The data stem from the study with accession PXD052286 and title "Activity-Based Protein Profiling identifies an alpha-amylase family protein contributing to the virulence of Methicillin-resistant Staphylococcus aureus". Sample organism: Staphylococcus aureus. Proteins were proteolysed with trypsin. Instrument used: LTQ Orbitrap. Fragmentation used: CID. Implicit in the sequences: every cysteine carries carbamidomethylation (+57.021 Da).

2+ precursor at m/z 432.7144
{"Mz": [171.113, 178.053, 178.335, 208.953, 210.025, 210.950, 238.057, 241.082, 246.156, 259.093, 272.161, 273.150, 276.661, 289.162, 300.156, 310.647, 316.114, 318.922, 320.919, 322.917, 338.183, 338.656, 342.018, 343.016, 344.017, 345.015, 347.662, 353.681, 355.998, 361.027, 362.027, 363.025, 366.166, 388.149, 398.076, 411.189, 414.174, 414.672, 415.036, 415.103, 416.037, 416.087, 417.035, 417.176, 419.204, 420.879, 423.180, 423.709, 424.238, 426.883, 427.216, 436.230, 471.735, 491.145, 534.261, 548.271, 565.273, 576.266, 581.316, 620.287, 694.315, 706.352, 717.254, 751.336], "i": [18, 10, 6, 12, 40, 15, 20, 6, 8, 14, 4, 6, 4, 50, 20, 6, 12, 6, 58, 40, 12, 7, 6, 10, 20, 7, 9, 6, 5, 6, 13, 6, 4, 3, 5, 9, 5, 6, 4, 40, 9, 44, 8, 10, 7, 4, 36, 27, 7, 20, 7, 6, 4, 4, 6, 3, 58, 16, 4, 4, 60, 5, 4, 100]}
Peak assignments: 171.113 b2 | 272.161 a3 | 289.162 y3 | 300.156 b3 | 316.114 int(GEE) | 338.656 y6-H2O²⁺ | 347.662 y6²⁺ | 411.189 b4-H2O | 419.204 y4-NH3 | 423.709 precursor-H2O²⁺ | 436.230 y4 | 548.271 a5 | 565.273 y5 | 576.266 b5 | 694.315 y6 | 751.336 y7
Interpretation: IGEEFGGR
Match probability: 0.99
Other contenders: nothing close
Modifications: none
Elemental formula: C37H57N11O13
Calculated mass: 863.4137 Da
Intensity explained: 41%
Bond coverage: 5 of 7
Order taken from the database: G6-R8